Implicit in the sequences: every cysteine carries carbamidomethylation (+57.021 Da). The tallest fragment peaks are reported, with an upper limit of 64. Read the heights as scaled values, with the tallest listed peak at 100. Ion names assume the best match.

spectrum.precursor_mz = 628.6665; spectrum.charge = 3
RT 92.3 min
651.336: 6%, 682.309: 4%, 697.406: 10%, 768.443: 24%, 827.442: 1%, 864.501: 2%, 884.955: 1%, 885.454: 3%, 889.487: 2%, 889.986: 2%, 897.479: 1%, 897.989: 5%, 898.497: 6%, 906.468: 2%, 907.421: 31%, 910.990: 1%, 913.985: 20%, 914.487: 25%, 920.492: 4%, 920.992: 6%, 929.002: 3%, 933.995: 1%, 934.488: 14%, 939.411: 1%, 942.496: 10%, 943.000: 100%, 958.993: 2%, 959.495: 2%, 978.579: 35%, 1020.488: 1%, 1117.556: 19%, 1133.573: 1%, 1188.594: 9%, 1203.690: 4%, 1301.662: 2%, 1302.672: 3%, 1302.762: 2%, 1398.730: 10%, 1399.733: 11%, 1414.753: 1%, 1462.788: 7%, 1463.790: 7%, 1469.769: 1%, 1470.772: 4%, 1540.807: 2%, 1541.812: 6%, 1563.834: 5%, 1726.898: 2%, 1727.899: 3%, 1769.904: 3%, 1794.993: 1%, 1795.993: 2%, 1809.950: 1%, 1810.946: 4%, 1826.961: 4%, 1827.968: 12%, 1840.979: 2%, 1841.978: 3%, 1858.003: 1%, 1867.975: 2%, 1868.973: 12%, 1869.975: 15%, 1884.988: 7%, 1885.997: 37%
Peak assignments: 651.336 y_11^2, 827.442 y_15^2, 864.501 b_9, 942.496 precursor^2, 1020.488 y_8, 1133.573 y_9, 1301.662 y_11, 1414.753 y_12
Proposed peptide: VMPAALPAIPQPVCTYR
Confidence in the match: probable
Modifications: only the fixed ones
Elemental formula: C85H138N22O22S2
Calculated monoisotopic mass: 1882.9797 Da
Measured neutral mass: 1882.978 Da

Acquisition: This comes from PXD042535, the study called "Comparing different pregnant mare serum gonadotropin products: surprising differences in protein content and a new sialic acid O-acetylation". The sample comes from Equus caballus. Experimental condition: material: pregnant mare serum gonadotropin product; product: company C. The proteins underwent trypsin digestion. Mass spectrometer used: Q Exactive.